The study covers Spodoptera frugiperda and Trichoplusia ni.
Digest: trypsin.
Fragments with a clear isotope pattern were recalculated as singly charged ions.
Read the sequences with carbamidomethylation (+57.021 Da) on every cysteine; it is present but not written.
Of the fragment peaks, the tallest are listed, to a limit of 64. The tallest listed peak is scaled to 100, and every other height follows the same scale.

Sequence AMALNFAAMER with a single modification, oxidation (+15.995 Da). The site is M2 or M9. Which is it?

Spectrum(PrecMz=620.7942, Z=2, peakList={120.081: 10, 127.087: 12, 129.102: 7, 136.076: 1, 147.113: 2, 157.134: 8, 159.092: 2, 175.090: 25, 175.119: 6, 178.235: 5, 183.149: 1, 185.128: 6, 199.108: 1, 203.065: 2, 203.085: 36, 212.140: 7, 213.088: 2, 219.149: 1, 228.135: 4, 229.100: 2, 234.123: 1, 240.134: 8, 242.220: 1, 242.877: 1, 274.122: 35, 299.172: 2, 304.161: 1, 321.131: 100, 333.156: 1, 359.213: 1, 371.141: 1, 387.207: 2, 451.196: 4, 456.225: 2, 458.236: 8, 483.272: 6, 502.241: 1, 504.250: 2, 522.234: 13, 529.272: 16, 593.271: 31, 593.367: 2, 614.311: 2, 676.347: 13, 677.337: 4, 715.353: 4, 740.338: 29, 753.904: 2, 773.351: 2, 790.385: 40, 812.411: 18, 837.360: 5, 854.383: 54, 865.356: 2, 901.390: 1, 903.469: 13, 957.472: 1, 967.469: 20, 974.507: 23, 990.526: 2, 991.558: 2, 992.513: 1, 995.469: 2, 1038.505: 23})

The modified site is M9, giving AMALNFAAM[Oxidation]ER. b2 at 203.085, b8 at 790.385 and y7 at 854.383: consistent with M9, not with M2.

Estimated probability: 99%
Ion assignments:
120.081	imm(F)
157.134	int(AL-CO)
175.090	a2
175.119	y1
185.128	int(AL)
203.085	b2
228.135	int(LN)
274.122	b3
299.172	int(ALN)
304.161	y2
333.156	int(NFA)
359.213	a4
387.207	b4
451.196	y3
458.236	y4-CH4SO
522.234	y4
529.272	y5-CH4SO
593.271	y5
740.338	y6
790.385	b8
837.360	y7-NH3
854.383	y7
903.469	y8-CH4SO
967.469	y8
974.507	y9-CH4SO
1038.505	y9